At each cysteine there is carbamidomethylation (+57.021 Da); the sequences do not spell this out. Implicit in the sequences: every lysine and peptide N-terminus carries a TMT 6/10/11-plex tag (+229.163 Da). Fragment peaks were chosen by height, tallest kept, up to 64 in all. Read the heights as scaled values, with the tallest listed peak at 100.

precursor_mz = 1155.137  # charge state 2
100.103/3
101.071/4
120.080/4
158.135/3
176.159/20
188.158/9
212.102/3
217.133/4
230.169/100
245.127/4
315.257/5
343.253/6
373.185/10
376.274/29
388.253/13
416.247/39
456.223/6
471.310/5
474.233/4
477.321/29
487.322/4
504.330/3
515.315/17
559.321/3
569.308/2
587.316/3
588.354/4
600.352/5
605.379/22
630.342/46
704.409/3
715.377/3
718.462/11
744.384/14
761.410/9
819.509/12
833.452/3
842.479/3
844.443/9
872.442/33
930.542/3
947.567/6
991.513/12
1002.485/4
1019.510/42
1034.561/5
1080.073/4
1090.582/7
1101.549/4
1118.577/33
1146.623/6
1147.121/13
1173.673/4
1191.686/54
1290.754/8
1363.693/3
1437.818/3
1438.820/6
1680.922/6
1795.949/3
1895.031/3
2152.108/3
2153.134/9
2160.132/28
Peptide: WVDNQFVPFQTLQTK
Estimated confidence: 99%
Modified residues: only the fixed ones | Molecular formula: C103[13C]8H167N23[15N]2O28 | Calculated monoisotopic mass: 2308.2621 Da | Intensity explained: 80% | Backbone bonds with an ion: 13 of 14 | Protein match: Uncharacterized protein (NEMVEDRAFT_v1g248083, A7SYH4) | Measured neutral mass: 2308.259 Da
Fragment matches:
100.103/3 "?"
101.071/4 "Imm-Q"
120.080/4 "Imm-F"
158.135/3 "?"
176.159/20 "?"
188.158/9 "?"
212.102/3 "?"
217.133/4 "int(PF-CO)"
230.169/100 "whole tag"
245.127/4 "int(PF)"
315.257/5 "?"
343.253/6 "?"
373.185/10 "int(PFQ)"
376.274/29 "y1"
388.253/13 "a1"
416.247/39 "b1"
456.223/6 "?"
471.310/5 "?"
474.233/4 "int(PFQT)"
477.321/29 "y2"
487.322/4 "a2"
504.330/3 "?"
515.315/17 "b2"
559.321/3 "?"
569.308/2 "?"
587.316/3 "int(PFQTL)"
588.354/4 "y3-NH3"
600.352/5 "?"
605.379/22 "y3"
630.342/46 "b3"
704.409/3 "?"
715.377/3 "int(PFQTLQ)"
718.462/11 "y4"
744.384/14 "b4"
761.410/9 "?"
819.509/12 "y5"
833.452/3 "?"
842.479/3 "?"
844.443/9 "a5"
872.442/33 "b5"
930.542/3 "y6-NH3"
947.567/6 "y6"
991.513/12 "a6"
1002.485/4 "b6-NH3"
1019.510/42 "b6"
1034.561/5 "?"
1080.073/4 "?"
1090.582/7 "a7"
1101.549/4 "b7-NH3"
1118.577/33 "b7"
1146.623/6 "precursor-NH3²⁺"
1147.121/13 "precursor-NH3²⁺ M+1"
1173.673/4 "y8-H2O"
1191.686/54 "y8"
1290.754/8 "y9"
1363.693/3 "?"
1437.818/3 "y10"
1438.820/6 "?"
1680.922/6 "?"
1795.949/3 "?"
1895.031/3 "?"
2152.108/3 "?"
2153.134/9 "?"
2160.132/28 "?"

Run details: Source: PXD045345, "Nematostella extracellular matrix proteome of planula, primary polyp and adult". The sample under study is from Nematostella vectensis. Experimental condition: material: decellularized mesoglea (extracellular matrix). Digestion of the proteins employed trypsin. Tandem mass spectra were obtained on Q Exactive.